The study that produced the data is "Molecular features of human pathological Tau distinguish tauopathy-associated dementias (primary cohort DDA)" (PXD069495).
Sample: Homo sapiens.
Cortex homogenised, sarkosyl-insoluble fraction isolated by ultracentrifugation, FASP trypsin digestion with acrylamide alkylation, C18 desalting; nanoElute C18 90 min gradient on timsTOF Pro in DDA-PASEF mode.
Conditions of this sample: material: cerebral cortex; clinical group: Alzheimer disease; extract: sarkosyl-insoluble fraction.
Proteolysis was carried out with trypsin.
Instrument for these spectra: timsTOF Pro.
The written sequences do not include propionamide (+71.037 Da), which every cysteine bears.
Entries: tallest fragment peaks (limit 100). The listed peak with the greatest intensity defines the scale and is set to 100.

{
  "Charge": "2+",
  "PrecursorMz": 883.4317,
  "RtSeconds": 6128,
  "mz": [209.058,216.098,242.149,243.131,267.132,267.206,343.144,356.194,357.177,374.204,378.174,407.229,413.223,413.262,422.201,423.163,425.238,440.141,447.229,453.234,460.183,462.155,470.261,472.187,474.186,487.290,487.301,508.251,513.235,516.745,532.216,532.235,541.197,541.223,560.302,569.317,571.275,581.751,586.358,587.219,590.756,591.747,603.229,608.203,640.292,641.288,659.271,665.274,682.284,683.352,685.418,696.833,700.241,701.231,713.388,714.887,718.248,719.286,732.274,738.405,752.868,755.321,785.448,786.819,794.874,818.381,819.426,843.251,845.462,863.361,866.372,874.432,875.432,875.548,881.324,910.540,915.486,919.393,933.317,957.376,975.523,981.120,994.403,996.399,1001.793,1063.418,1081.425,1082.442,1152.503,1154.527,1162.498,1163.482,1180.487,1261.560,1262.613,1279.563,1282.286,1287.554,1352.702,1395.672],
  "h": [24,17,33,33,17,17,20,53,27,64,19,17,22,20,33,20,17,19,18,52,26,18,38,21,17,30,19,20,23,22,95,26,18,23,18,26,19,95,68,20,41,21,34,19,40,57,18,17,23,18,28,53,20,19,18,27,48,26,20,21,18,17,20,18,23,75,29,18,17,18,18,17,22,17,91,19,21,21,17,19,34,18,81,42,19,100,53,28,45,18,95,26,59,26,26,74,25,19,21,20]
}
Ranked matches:
- MPCAEDYLSVVLNQL (confidence 0.80)
- PMCAEDYLSVVLNQL (confidence 0.20)
Peak assignments (first sequence): y3 at 374.204, y4 at 487.290, y5 at 586.358, y6 at 685.418, b4 at 474.186, b5 at 603.229, b6 at 718.248, b7 at 881.324, b8 at 994.403, b9 at 1081.425, b10 at 1180.487, b11 at 1279.563, y2-H2O at 242.149, y2-NH3 at 243.131, y3-H2O at 356.194, y3-NH3 at 357.177, y4-NH3 at 470.261, b6-H2O at 700.241, b9-H2O at 1063.418, b10-H2O at 1162.498, b11-H2O at 1261.560, a10 at 1152.503, parent-H2O++ at 874.432, internal-PCA at 343.144, internal-PCAE at 472.187